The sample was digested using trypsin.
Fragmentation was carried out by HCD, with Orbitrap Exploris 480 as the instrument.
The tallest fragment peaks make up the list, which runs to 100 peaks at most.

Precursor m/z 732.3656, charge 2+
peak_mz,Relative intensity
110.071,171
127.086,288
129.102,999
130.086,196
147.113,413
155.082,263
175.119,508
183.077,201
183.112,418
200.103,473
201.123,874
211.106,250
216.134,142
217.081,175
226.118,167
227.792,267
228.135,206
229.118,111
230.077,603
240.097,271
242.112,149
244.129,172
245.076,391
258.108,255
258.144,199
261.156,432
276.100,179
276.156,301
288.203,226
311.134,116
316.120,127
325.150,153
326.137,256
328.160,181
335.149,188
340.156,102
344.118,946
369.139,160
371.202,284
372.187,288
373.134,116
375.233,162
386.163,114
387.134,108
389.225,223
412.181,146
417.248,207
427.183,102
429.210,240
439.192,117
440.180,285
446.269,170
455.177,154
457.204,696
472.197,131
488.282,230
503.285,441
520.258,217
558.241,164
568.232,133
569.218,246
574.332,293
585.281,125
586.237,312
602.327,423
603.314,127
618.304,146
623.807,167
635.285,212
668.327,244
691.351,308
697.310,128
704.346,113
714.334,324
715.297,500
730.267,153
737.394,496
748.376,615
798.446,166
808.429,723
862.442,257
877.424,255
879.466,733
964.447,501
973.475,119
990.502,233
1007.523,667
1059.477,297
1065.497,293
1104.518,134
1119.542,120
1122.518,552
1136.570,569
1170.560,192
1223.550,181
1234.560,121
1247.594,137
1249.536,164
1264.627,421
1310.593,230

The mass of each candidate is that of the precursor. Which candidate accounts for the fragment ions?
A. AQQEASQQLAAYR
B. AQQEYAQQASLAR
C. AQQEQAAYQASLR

C
b and y ions matched to peaks: 7 for A, 8 for B and 14 for C.

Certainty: almost certain, 99%
Marked peaks:
  175.119 y1
  183.077 b2-NH3
  200.103 b2
  288.203 y2
  311.134 b3-NH3
  328.160 b3
  375.233 y3
  429.210 a4
  439.192 b4-H2O
  440.180 b4-NH3
  446.269 y4
  457.204 b4
  568.232 b5-NH3
  574.332 y5
  623.807 y11-H2O(2+)
  737.394 y6
  808.429 y7
  862.442 y8-NH3
  879.466 y8
  990.502 y9-NH3
  1007.523 y9
  1119.542 y10-NH3
  1136.570 y10
  1247.594 y11-NH3
  1264.627 y11